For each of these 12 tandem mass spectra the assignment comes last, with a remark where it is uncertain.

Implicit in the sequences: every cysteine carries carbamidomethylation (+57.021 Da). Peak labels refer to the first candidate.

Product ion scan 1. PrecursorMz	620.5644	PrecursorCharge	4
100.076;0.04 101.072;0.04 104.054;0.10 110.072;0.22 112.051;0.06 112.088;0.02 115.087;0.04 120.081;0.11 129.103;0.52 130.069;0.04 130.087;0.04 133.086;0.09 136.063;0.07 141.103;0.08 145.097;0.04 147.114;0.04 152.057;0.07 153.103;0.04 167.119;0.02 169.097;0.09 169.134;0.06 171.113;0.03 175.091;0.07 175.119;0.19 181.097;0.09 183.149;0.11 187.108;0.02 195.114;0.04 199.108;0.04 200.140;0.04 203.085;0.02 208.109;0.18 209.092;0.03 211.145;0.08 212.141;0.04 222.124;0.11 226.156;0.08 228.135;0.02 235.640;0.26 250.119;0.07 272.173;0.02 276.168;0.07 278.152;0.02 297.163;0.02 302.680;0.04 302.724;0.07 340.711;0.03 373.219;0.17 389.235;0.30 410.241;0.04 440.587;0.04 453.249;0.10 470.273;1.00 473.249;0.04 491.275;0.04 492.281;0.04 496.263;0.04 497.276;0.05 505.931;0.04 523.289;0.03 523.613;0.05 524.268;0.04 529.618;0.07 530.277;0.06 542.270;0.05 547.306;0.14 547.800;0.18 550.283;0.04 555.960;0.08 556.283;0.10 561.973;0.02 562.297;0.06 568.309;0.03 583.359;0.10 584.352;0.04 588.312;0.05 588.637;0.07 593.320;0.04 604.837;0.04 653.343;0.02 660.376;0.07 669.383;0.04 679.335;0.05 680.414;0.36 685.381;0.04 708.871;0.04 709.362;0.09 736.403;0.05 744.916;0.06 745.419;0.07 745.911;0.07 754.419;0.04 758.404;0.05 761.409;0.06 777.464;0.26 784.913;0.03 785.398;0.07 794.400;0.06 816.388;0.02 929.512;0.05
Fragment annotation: 175.119 [y1] | 276.168 [y2] | 373.219 [y3] | 470.273 [y4] | 235.640 [y4^2+] | 583.359 [y5] | 680.414 [y6] | 340.711 [y6^2+] | 777.464 [y7] | 389.235 [y7^2+] | 709.362 [y18^3+] | 453.249 [y4-NH3] | 208.109 [b2-H2O] | 209.092 [b2-NH3] | 169.097 [b3-NH3^2+] | 562.297 [b5-NH3] | 604.837 [b11-H3PO4^2+] | 708.871 [b12-H2O^2+] | 101.072 [a1] | 167.119 [PP-CO internal] | 171.113 [PT-CO internal] | 181.097 [PT-H2O internal] | 183.149 [PL-CO internal] | 195.114 [PP internal] | 199.108 [PT internal] | 211.145 [PL internal] | 226.156 [PK internal] | 110.072 [imm(H)] | 112.088 [imm(R-NH3)]
Hits:
1. QPKPQGHLRS(ph)PKST(ph)PPLPPTR - 55%
2. QPKPQGHLRS(ph)PKS(ph)TPPLPPTR - 35%
3. QPKPQGHLRSPKS(ph)T(ph)PPLPPTR - 5%
The site of the modification is ambiguous.

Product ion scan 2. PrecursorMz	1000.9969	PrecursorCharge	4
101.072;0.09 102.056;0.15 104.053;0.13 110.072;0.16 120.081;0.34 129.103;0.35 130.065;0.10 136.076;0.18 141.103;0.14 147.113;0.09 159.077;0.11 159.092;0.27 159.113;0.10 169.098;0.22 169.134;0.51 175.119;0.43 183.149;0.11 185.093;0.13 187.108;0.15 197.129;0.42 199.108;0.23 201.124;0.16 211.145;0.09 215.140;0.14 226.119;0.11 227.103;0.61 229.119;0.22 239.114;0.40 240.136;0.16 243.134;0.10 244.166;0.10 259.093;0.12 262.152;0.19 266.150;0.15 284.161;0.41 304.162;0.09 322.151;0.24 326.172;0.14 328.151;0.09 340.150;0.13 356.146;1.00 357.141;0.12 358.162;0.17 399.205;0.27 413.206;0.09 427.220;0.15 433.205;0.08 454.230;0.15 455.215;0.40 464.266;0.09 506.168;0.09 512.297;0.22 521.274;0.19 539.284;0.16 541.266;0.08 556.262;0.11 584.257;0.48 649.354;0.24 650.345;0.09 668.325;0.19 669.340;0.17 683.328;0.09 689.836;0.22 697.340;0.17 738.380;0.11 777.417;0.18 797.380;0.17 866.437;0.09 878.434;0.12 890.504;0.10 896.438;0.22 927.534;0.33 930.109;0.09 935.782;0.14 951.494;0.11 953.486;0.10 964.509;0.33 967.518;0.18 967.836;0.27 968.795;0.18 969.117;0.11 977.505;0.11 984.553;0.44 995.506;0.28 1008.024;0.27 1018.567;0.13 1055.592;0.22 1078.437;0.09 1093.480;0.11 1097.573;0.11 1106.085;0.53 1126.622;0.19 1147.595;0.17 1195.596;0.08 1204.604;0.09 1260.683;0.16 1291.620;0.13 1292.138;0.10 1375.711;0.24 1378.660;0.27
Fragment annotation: none
Hits: unknown

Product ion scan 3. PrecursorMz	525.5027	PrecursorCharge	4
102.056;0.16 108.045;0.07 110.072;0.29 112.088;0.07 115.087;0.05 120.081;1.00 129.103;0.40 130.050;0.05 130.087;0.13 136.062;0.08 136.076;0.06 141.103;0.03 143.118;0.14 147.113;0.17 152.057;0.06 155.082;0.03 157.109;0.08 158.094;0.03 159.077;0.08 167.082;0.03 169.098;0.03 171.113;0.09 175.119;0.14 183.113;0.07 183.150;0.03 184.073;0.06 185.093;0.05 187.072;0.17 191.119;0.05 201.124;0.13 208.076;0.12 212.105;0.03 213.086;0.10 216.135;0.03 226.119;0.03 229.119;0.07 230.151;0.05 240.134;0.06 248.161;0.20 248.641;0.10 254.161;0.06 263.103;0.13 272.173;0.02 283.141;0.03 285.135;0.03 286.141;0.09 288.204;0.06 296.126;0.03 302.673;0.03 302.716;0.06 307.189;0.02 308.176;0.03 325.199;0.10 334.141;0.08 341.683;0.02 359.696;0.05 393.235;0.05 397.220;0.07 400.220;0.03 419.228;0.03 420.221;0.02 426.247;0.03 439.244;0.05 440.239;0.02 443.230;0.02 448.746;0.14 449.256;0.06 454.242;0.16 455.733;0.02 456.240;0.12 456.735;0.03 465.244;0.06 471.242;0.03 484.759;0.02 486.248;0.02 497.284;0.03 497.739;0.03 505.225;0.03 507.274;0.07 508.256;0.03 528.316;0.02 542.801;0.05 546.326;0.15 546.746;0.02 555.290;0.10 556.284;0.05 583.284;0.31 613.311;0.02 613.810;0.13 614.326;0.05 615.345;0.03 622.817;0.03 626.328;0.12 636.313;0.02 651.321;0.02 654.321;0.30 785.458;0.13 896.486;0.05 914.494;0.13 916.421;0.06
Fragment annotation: none
Hits: no reliable match

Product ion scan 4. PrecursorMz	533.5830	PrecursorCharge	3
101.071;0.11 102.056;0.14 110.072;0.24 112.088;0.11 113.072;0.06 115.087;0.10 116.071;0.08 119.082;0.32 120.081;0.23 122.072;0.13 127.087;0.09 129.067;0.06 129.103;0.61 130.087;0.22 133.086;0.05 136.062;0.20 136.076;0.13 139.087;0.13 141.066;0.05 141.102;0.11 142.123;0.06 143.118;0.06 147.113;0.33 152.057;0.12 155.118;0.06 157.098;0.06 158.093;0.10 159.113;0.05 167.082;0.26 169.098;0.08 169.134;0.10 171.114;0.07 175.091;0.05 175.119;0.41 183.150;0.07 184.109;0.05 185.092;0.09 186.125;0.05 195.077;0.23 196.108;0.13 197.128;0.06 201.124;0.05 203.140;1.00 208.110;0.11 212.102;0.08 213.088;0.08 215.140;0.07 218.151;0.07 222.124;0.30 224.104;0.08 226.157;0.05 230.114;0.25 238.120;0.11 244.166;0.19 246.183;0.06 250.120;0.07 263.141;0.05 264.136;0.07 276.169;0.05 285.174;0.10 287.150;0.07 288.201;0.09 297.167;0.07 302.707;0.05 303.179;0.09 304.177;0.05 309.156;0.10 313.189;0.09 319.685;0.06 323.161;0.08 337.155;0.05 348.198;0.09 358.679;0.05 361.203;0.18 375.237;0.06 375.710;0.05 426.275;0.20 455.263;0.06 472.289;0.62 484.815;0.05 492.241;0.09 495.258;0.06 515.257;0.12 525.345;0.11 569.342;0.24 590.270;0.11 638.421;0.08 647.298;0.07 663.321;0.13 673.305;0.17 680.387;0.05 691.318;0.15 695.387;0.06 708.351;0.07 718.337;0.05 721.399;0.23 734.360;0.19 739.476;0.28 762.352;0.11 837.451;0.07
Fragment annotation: 175.119 [y1] | 288.201 [y2] | 375.237 [y3] | 472.289 [y4] | 569.342 [y5] | 285.174 [y5^2+] | 304.177 [b2] | 590.270 [b6] | 691.318 [b7] | 762.352 [b8] | 158.093 [y1-NH3] | 455.263 [y4-NH3] | 276.169 [y5-H2O^2+] | 319.685 [y6-H3PO4^2+] | 287.150 [b2-NH3] | 673.305 [b7-H2O] | 337.155 [b7-H2O^2+] | 663.321 [a7] | 734.360 [a8] | 212.102 [GTA-H2O internal] | 230.114 [GTA internal] | 112.088 [imm(R-NH3)] | 120.081 [imm(F)]
Hits:
1. FRDGGGTATS(ph)PPSIR - 95%
Mass error: +1.4 ppm
Backbone bonds with an ion: 9 of 14

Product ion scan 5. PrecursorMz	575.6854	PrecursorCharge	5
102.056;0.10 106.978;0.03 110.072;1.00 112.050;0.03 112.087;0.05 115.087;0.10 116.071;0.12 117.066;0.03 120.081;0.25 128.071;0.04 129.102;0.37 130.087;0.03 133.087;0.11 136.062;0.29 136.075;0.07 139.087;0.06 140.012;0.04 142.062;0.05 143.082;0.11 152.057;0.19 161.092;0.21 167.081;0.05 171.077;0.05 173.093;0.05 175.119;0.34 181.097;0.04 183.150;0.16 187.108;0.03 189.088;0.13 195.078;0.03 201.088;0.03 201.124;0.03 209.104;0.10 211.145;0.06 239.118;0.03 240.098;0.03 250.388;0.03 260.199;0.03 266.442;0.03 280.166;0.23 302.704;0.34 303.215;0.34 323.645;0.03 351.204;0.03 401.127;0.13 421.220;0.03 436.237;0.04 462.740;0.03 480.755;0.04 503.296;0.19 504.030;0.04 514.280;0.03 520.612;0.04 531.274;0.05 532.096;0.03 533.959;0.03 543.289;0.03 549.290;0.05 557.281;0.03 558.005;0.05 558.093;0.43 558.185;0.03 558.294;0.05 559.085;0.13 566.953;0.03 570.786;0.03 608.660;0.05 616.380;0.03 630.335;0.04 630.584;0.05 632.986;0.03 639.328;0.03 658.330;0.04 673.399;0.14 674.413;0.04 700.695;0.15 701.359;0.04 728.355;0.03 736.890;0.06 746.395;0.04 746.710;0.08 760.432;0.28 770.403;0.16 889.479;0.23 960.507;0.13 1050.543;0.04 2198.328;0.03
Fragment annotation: none
Hits: no peptide assigned

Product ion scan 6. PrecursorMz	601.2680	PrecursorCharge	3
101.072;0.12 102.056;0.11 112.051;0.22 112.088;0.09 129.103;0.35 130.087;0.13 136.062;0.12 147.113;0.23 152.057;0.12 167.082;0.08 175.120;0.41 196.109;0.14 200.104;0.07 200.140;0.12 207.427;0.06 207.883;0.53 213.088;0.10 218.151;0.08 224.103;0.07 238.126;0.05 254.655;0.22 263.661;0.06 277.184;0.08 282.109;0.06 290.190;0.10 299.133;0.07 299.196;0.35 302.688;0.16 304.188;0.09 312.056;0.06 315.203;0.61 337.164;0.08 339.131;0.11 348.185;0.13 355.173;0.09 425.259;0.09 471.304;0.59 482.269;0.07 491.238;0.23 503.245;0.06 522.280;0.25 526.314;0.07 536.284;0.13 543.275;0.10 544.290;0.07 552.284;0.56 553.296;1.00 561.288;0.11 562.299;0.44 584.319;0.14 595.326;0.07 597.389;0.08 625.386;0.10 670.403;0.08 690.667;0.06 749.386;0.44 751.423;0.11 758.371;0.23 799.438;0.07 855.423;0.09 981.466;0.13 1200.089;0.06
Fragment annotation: 147.113 [y1] | 218.151 [y2] | 315.203 [y3] | 758.371 [y7] | 855.423 [y8] | 129.103 [y1-H2O] | 130.087 [y1-NH3] | 200.140 [y2-H2O] | 981.466 [y10-H3PO4] | 491.238 [y10-H3PO4^2+] | 425.259 [b4-H3PO4] | 526.314 [b5-H3PO4] | 263.661 [b5-H3PO4^2+] | 625.386 [b6-H3PO4] | 101.072 [imm(Q)] | 102.056 [imm(E)] | 112.088 [imm(R-NH3)]
Hits:
1. RKAS(ph)TVGS(ph)PDEAQPAK - 70%
2. RKAST(ph)VGS(ph)PDEAQPAK - 25%
The site of the modification is ambiguous.

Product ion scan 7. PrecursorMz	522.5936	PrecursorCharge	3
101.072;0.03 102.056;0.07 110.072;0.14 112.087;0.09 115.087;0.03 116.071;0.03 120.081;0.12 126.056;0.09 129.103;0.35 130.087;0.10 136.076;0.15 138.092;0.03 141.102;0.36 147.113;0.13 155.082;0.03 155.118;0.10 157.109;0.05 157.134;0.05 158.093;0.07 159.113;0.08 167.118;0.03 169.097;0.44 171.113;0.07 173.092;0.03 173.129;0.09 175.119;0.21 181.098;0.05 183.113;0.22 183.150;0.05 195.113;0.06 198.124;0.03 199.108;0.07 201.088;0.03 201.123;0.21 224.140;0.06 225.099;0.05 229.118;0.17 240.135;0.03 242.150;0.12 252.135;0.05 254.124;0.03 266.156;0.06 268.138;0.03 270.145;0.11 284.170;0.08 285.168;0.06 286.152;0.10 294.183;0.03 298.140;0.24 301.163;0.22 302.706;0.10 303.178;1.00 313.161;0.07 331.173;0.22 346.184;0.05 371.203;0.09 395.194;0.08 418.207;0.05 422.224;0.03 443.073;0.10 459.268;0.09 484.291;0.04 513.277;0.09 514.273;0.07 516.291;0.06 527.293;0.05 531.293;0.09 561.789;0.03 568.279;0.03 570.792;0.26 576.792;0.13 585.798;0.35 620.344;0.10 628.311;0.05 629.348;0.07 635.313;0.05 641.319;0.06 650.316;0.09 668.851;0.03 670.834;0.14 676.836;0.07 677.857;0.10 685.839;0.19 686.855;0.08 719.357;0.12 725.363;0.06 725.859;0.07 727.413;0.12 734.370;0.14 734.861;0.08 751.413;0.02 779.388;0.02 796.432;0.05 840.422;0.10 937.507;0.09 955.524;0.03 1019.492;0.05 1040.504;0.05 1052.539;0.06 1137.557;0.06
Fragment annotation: 175.119 [y1] | 303.178 [y2] | 418.207 [y3] | 531.293 [y4] | 727.413 [y6] | 229.118 [b2] | 157.109 [y1-H2O] | 158.093 [y1-NH3] | 285.168 [y2-H2O] | 286.152 [y2-NH3] | 513.277 [y4-H2O] | 514.273 [y4-NH3] | 796.432 [y7-H3PO4] | 527.293 [y9-H3PO4^2+] | 620.344 [y11-H3PO4^2+] | 677.857 [y12-H3PO4^2+] | 298.140 [b3-H2O] | 371.203 [b7-H3PO4^2+] | 937.507 [b9-H3PO4] | 201.123 [a2] | 101.072 [imm(Q)] | 112.087 [imm(R-NH3)]
Hits:
1. LDSVTRS(ph)PVLDQR - 90%
2. LDS(ph)VTRSPVLDQR - 5%
The site of the modification is ambiguous.
Mass error: -1.3 ppm
Backbone bonds with an ion: 6 of 12

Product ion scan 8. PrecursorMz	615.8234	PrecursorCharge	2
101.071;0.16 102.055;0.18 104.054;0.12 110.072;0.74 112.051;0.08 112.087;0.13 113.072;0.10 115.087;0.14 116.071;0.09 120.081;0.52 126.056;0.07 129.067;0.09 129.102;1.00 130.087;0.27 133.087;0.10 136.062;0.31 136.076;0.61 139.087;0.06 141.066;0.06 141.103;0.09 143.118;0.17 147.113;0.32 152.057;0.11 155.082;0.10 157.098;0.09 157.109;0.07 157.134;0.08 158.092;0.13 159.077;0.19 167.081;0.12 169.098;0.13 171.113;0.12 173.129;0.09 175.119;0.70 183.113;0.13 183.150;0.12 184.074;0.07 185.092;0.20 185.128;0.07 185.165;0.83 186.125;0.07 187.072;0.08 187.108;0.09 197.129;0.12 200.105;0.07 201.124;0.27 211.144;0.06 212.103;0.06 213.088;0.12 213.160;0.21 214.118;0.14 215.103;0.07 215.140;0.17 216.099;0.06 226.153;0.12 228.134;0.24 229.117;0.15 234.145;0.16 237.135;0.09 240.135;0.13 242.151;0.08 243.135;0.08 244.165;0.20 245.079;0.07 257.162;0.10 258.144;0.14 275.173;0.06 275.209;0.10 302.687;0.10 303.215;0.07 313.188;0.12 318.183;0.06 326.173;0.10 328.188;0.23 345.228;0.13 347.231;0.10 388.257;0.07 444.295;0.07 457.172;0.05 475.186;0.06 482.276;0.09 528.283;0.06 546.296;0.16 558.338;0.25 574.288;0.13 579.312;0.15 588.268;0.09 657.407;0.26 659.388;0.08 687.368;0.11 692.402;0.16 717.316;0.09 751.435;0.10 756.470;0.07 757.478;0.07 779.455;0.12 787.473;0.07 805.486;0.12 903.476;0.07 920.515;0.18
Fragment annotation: 147.113 [y1] | 234.145 [y2] | 347.231 [y3] | 213.160 [b2] | 328.188 [b3] | 129.102 [y1-H2O] | 130.087 [y1-NH3] | 579.312 [y5-H3PO4] | 692.402 [y6-H3PO4] | 805.486 [y7-H3PO4] | 920.515 [y8-H3PO4] | 185.165 [a2] | 136.076 [imm(Y)]
Hits:
1. VLDLIS(ph)YISK - 99%
Mass error: +1.1 ppm
Backbone bonds with an ion: 5 of 9

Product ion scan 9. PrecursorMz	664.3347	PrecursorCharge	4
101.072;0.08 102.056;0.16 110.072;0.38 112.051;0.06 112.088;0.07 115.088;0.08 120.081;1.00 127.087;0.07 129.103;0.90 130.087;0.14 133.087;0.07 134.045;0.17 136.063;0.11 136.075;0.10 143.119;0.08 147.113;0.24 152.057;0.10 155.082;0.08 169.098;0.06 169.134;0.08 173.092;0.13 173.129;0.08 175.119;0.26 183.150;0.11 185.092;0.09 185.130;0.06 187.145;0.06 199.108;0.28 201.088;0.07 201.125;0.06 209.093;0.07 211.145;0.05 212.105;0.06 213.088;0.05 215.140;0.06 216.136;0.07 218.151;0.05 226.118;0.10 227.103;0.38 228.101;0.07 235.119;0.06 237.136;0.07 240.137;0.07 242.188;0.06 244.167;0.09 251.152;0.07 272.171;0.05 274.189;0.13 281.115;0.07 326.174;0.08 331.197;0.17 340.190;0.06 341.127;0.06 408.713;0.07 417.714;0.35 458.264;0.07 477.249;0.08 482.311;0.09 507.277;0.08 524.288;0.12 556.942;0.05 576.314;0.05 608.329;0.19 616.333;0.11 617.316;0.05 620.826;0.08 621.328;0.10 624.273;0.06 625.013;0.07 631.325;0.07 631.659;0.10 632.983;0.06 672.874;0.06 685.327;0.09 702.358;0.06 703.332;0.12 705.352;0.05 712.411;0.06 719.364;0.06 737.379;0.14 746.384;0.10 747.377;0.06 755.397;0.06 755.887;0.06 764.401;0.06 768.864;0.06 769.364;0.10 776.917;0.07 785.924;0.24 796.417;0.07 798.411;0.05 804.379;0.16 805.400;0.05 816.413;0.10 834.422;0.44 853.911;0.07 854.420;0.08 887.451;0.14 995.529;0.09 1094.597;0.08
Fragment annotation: 147.113 [y1] | 331.197 [y3] | 556.942 [y14^3+] | 703.332 [b6] | 816.413 [b7] | 408.713 [b7^2+] | 887.451 [b8] | 129.103 [y1-H2O] | 130.087 [y1-NH3] | 216.136 [y2-H2O] | 995.529 [y9-H3PO4] | 1094.597 [y10-H3PO4] | 616.333 [y11-H3PO4^2+] | 672.874 [y12-H3PO4^2+] | 737.379 [y13-H3PO4^2+] | 785.924 [y14-H3PO4^2+] | 226.118 [b2-NH3] | 685.327 [b6-H2O] | 798.411 [b7-H2O] | 326.174 [VPE internal] | 340.190 [PEI internal] | 477.249 [PEIH internal] | 576.314 [PEIHV internal] | 705.352 [PEIHVE internal] | 101.072 [imm(Q)] | 102.056 [imm(E)] | 110.072 [imm(H)] | 112.088 [imm(R-NH3)]
Hits:
1. NKETETLAVPEIHVEQRPAT(ph)PSK - 95%
Mass error: -0.6 ppm
Backbone bonds with an ion: 6 of 22

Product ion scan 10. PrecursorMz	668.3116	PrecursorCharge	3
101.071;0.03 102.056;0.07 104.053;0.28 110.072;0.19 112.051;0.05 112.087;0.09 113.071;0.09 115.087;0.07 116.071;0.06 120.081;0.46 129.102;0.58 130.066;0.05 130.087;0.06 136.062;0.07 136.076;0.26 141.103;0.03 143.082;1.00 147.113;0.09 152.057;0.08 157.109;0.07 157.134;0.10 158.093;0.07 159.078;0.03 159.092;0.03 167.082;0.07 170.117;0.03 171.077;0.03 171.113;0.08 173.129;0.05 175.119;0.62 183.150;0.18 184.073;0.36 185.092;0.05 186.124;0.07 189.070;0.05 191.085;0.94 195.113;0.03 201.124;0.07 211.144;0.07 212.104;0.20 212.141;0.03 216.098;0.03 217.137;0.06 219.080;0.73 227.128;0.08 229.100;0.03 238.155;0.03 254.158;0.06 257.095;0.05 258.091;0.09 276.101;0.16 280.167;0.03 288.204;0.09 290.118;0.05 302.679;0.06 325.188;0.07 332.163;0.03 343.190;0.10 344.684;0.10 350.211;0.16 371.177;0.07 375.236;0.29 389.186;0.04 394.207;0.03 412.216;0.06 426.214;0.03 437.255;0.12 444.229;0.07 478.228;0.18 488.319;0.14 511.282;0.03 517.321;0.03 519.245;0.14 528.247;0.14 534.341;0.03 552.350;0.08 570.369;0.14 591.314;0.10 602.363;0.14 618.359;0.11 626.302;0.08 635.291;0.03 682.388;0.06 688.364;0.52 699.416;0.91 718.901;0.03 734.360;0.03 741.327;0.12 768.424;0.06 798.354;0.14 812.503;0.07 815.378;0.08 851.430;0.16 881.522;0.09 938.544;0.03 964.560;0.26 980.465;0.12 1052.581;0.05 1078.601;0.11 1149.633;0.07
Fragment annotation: 175.119 [y1] | 288.204 [y2] | 375.236 [y3] | 488.319 [y4] | 602.363 [y5] | 699.416 [y6] | 350.211 [y6^2+] | 812.503 [y7] | 219.080 [b2] | 332.163 [b3] | 389.186 [b4] | 157.109 [y1-H2O] | 158.093 [y1-NH3] | 682.388 [y6-NH3] | 881.522 [y8-H3PO4] | 371.177 [b4-H2O] | 191.085 [a2] | 258.091 [GMS-H2O internal] | 276.101 [GMS internal] | 290.118 [SMA internal] | 325.188 [LPN internal] | 412.216 [PNIS internal] | 104.053 [imm(M)] | 112.087 [imm(R-NH3)]
Hits:
1. SMLGMSMANTS(ph)LPNISLR - 65%
2. SMLGMS(ph)MANTSLPNISLR - 15%
3. SMLGMSMANT(ph)SLPNISLR - 15%
The site of the modification is ambiguous.

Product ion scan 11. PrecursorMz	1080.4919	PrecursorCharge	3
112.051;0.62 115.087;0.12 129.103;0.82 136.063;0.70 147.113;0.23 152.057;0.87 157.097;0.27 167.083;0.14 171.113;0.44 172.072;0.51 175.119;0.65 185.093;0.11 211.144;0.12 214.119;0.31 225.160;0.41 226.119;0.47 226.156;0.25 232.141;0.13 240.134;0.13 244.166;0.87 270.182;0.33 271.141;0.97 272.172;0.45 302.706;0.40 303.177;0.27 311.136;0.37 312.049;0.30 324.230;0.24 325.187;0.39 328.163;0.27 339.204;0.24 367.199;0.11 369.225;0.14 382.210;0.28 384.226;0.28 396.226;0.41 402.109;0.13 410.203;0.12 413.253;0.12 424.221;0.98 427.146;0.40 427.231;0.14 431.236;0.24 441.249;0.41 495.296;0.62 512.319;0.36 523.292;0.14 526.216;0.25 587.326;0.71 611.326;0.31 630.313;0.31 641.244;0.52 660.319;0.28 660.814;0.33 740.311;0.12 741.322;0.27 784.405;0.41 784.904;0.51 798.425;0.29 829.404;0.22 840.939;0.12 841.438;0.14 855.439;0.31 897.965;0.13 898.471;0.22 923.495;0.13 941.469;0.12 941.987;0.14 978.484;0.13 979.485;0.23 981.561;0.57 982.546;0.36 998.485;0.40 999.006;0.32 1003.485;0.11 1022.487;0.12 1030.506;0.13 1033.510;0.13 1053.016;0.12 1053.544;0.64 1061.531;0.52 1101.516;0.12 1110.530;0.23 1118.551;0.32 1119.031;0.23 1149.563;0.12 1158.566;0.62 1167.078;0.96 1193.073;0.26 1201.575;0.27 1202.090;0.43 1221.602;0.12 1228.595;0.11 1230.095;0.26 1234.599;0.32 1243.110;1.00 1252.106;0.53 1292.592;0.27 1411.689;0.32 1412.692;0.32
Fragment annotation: none
Hits: no reliable match

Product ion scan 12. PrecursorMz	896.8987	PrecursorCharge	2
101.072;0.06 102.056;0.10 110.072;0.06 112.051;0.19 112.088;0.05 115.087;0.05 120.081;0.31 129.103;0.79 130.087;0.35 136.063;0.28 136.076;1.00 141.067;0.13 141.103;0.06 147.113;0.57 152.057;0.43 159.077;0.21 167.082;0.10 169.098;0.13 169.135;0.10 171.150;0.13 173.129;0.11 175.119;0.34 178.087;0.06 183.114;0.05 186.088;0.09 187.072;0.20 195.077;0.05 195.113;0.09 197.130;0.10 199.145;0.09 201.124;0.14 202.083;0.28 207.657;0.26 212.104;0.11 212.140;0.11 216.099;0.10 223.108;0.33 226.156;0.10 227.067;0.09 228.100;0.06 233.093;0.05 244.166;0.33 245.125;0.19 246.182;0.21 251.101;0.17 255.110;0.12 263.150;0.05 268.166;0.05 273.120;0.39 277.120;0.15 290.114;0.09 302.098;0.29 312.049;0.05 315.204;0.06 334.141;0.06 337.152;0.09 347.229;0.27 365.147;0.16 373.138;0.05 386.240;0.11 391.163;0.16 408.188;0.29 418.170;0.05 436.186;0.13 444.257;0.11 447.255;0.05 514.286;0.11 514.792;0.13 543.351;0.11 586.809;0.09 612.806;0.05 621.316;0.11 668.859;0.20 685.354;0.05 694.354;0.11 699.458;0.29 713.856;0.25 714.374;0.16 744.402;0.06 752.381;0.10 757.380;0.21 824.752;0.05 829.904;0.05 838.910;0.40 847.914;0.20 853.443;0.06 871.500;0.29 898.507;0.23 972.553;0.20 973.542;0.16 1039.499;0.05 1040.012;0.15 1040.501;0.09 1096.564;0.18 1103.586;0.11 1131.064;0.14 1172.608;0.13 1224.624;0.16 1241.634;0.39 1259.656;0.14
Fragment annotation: 147.113 [y1] | 246.182 [y2] | 347.229 [y3] | 543.351 [y5] | 699.458 [y6] | 871.500 [y8] | 972.553 [y9] | 1103.586 [y10] | 251.101 [b2] | 365.147 [b4] | 436.186 [b5] | 129.103 [y1-H2O] | 130.087 [y1-NH3] | 1172.608 [y11-H3PO4] | 586.809 [y11-H3PO4^2+] | 1259.656 [y12-H3PO4] | 694.354 [y14-H3PO4^2+] | 233.093 [b2-H2O] | 290.114 [b3-H2O] | 418.170 [b5-H2O] | 223.108 [a2] | 337.152 [a4] | 408.188 [a5] | 847.914 [precursor-H3PO4^2+] | 186.088 [GGA internal] | 202.083 [SGG internal] | 216.099 [GAS internal] | 273.120 [SGGA internal] | 112.088 [imm(R-NH3)] | 136.076 [imm(Y)] | 973.542 [y9 iso1]
Hits:
1. YSGGASS(ph)MTGDRPVTVK - 95%
Mass error: -1.9 ppm
Backbone bonds with an ion: 11 of 16

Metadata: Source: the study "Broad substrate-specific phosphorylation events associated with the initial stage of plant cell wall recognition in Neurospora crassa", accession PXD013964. The origin of the sample is Neurospora crassa. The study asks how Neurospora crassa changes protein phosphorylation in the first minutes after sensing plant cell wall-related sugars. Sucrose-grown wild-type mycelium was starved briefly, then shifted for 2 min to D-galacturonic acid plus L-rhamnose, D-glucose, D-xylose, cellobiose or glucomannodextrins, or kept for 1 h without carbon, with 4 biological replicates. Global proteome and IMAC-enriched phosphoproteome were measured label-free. MS instrument: Q Exactive.